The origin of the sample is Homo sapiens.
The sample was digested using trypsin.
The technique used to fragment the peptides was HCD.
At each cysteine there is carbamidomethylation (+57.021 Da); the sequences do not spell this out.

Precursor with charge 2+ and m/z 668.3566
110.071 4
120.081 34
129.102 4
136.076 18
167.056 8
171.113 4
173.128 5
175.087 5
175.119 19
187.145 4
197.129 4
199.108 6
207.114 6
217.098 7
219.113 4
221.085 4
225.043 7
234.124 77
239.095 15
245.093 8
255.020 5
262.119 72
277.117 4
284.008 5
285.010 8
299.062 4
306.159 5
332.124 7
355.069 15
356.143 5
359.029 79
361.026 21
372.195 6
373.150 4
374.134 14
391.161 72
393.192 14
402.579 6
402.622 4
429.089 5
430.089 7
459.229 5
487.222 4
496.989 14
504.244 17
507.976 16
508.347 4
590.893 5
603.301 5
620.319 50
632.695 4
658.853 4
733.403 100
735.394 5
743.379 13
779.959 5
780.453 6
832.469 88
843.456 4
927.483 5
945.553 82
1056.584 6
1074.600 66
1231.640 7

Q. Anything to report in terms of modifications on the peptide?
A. No reportable modification.

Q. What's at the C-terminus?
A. The residue is arginine (R).

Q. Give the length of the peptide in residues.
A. Residues: 11.

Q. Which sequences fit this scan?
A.
1. NFELVINLSMR, probability 99%

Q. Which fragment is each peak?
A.
F immonium	120.081
y1	175.119
a2	234.124
b2-NH3	245.093
b2	262.119
internal-FE	277.117
y2	306.159
b3-H2O	373.150
b3-NH3	374.134
b3	391.161
y3	393.192
b4-NH3	487.222
b4	504.244
y5	620.319
y6	733.403
y7	832.469
y8	945.553
y9-H2O	1056.584
y9	1074.600